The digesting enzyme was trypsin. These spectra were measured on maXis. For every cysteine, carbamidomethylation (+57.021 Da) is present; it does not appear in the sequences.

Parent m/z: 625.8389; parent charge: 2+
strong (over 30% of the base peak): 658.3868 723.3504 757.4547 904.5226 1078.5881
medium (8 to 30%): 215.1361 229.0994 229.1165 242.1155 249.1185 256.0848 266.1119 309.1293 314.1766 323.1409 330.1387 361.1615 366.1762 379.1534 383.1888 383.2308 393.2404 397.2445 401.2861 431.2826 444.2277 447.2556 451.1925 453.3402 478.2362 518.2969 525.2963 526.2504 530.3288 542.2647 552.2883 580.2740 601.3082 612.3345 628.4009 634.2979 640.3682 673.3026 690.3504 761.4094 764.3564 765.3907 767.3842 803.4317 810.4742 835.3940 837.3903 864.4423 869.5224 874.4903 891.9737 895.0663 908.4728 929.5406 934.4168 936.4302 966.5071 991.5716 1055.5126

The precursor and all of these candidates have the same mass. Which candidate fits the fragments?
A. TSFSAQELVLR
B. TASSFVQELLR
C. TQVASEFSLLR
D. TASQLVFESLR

Select B (TASSFVQELLR). Match counts for b and y ions: 1 for A, 6 for B, 1 for C and 2 for D.

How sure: almost certain
Fragment matches:
- b3-H2O, 242.1155
- y3, 401.2861
- y4, 530.3288
- y5, 658.3868
- y6, 757.4547
- y7, 904.5226
- y9, 1078.5881